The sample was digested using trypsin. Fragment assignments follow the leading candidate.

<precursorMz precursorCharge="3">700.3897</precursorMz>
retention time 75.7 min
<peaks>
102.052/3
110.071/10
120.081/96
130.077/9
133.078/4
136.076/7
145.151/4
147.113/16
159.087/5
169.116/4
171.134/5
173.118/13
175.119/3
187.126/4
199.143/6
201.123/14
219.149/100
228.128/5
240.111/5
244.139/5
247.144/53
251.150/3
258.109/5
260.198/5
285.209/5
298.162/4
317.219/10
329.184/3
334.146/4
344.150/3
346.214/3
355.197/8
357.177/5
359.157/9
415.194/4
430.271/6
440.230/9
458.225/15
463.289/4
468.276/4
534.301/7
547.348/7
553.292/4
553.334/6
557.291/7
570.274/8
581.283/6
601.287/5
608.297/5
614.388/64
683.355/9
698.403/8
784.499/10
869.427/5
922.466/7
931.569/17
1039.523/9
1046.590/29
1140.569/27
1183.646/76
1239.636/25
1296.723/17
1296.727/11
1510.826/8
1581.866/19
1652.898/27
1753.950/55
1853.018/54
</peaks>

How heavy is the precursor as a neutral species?
2098.147 Da = 3 × (m/z − 1.00728).

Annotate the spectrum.
147.11 -> y1 +K | 260.20 -> y2 +I | 317.22 -> y3 +G | 614.39 -> y6 +PSL | 784.50 -> y8 +AV | 931.57 -> y9 +F | 1046.59 -> y10 +D | 1183.65 -> y11 +H | 1296.73 -> y12 +I | 698.40 -> y13^2 +V | 1510.83 -> y14 +D | 1581.87 -> y15 +A | 1652.90 -> y16 +A | 1753.95 -> y17 +T | 1853.02 -> y18 +V | 247.14 -> b2 +FV | 346.21 -> b3 +V | 219.15 -> a2 | 199.14 -> internal VV | 201.12 -> internal VT | 251.15 -> internal IH | 258.11 -> internal AAD | 355.20 -> internal AVPS | 357.18 -> internal AADV | 359.16 -> internal TAAD | 110.07 -> immonium H | 120.08 -> immonium F

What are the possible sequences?
FVVTAADVIHDFAVPSLGIK (0.99)